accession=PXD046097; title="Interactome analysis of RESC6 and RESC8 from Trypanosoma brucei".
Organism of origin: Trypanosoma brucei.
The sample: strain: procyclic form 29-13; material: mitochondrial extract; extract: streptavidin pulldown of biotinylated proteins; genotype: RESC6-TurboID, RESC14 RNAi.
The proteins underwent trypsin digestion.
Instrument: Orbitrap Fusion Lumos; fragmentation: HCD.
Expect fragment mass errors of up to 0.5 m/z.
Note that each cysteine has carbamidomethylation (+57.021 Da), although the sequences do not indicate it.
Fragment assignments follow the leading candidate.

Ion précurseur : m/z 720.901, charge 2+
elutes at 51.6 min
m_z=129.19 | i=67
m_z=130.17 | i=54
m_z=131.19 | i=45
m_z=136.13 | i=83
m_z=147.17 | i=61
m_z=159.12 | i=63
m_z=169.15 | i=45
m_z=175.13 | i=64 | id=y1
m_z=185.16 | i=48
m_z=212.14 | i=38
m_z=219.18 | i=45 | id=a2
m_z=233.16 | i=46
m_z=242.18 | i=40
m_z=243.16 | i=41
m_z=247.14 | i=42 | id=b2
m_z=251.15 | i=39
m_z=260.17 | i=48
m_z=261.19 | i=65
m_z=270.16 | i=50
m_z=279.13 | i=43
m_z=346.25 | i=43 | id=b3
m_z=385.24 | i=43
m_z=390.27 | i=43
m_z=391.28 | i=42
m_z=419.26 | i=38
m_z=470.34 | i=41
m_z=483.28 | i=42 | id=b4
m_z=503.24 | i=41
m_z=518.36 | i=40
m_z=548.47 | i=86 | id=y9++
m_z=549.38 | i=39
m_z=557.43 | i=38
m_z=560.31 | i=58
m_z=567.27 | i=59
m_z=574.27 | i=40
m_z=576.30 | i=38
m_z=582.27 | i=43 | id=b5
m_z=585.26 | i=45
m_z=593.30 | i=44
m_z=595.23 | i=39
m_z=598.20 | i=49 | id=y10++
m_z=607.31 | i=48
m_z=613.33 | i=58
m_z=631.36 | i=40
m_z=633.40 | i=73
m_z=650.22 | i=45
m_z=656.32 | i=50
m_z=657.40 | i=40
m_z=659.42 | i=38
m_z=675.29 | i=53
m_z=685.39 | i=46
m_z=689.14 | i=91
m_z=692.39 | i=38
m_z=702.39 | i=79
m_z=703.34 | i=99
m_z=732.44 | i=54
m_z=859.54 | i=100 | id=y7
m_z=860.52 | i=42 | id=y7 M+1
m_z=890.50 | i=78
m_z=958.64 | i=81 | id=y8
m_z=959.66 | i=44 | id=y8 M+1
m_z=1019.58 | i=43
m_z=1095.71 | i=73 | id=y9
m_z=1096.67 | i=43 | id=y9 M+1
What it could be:
1. M[Oxidation]VVHVLEELSLR (probable)
Calculated monoisotopic mass: 1439.7806 Da | Explained intensity: 24% | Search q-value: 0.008 | Organism: Trypanosoma brucei